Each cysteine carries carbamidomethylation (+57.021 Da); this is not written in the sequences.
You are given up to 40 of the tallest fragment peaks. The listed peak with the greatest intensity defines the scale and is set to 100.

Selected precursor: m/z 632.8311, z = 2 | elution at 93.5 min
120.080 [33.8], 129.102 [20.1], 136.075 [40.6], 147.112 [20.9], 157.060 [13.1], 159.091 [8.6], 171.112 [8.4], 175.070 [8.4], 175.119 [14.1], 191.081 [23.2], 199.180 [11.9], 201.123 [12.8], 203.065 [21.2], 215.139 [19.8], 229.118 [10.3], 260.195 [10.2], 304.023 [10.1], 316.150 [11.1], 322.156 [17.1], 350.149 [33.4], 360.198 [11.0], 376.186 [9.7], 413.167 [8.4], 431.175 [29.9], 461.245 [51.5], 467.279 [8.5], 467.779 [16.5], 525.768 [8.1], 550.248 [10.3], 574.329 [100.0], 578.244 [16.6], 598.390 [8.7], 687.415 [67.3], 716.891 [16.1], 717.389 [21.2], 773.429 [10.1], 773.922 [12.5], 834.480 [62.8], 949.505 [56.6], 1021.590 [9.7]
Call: SDLDFILTQGR
Confidence: very strong
Not ruled out: none close
Elemental formula: C55H89N15O19 | Calculated monoisotopic mass: 1263.6459 Da | Precursor error: +1.4 ppm | Intensity explained: 63% | Bond coverage: 8 of 10 | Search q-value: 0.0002 | Protein match: Protein HflK (hflK, A0A9E4N328) | Measured neutral mass: 1263.648 Da
What each peak is: imm F at 120.080 | a2 at 175.070 | y1 at 175.119 | int(DL-CO) at 201.123 | b2 at 203.065 | int(LT) at 215.139 | int(DL) at 229.118 | b3 at 316.150 | y3 at 360.198 | int(LDF) at 376.186 | b4-H2O at 413.167 | b4 at 431.175 | y4 at 461.245 | a5 at 550.248 | y5 at 574.329 | b5 at 578.244 | y6 at 687.415 | y7 at 834.480 | y8 at 949.505

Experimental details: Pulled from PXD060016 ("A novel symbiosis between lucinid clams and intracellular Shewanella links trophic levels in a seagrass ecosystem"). Metaproteomic study of gill tissue from the lucinid clam Loripes orbiculatus collected in intertidal seagrass meadows at two sites, characterising the sulfur-oxidizing symbiont and a novel intracellular Shewanella symbiont. Twenty specimens (10 per site) were analysed. Sample conditions: organism: Loripes orbiculatus with symbionts (Candidatus Thiodiazotropha taylori, Shewanella sp.); material: gill tissue; setting: intertidal seagrass sediment. Peptides were produced with trypsin as the protease. These are HCD spectra acquired on Q Exactive HF.